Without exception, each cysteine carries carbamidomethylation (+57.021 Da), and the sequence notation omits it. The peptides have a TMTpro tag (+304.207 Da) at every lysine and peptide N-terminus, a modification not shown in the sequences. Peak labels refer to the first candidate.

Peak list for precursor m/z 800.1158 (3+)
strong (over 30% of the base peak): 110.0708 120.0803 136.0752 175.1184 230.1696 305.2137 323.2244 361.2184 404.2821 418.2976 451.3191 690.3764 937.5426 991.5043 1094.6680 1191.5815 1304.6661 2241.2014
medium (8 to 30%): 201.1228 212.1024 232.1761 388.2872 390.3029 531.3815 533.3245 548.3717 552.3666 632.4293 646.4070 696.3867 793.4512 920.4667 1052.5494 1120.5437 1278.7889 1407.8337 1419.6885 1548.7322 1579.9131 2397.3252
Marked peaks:
- y1, 175.1184
- y3, 361.2184
- y6, 690.3764
- y8, 920.4667
- y9, 991.5043
- y10, 1120.5437
- y11, 1191.5815
- y12, 1304.6661
- y13, 1419.6885
- y14, 1548.7322
- b1, 418.2976
- b4, 1094.6680
- b6, 1278.7889
- b7, 1407.8337
- b9, 1579.9131
- a1, 390.3029
- int SL, 201.1228
- tag ion, 305.2137
Candidate: LKEDLAEATESLESVR (0.99)
PTMs: only the fixed ones
Explained intensity: 49%
Protein match: Calcium uniporter regulatory subunit MCUb, mitochondrial (Mcub, Q810S1)
Protein positions: 314-329
Species: Mus musculus

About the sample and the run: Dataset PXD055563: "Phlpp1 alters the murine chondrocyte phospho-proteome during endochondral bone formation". This sample is of Mus musculus origin. Experimental condition: material: chondrocytes; extract: total protein (unenriched); fraction: 12. Protease: trypsin. Spectrometer: Orbitrap Fusion Lumos.